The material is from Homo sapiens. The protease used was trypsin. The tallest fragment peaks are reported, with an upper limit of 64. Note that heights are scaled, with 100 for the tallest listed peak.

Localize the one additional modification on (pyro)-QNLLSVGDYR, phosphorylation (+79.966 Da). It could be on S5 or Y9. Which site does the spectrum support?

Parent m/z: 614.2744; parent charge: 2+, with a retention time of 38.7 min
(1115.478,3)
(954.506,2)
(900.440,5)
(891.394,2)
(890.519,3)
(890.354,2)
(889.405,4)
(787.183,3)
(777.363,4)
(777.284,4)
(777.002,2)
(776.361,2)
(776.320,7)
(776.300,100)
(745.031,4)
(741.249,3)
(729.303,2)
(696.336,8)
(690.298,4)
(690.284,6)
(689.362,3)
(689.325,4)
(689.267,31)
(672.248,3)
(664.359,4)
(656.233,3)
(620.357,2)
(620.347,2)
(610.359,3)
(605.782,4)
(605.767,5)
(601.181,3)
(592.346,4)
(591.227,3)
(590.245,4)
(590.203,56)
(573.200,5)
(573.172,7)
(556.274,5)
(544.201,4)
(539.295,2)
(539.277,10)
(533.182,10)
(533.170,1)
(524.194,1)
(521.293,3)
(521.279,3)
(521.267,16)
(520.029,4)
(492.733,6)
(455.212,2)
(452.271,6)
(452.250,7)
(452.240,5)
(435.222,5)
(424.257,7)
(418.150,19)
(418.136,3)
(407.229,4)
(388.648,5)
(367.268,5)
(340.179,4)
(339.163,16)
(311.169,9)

Site = Y9; peptide = (pyro)-QNLLSVGDY(ph)R. For y2 at 418.150, y4 at 590.203 and y5 at 689.267, Y9 gives a match and placement on S5 gives none.

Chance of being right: 99%
Fragment matches: 418.150 -> y2, 533.170 -> y3, 590.203 -> y4, 689.267 -> y5, 776.300 -> y6, 388.648 -> y6++, 339.163 -> b3, 452.250 -> b4, 539.277 -> b5, 573.172 -> y4-NH3, 672.248 -> y5-NH3, 492.733 -> y8-H2O++, 435.222 -> b4-NH3, 521.267 -> b5-H2O, 620.347 -> b6-H2O, 311.169 -> a3, 424.257 -> a4, 605.767 -> prec-NH3++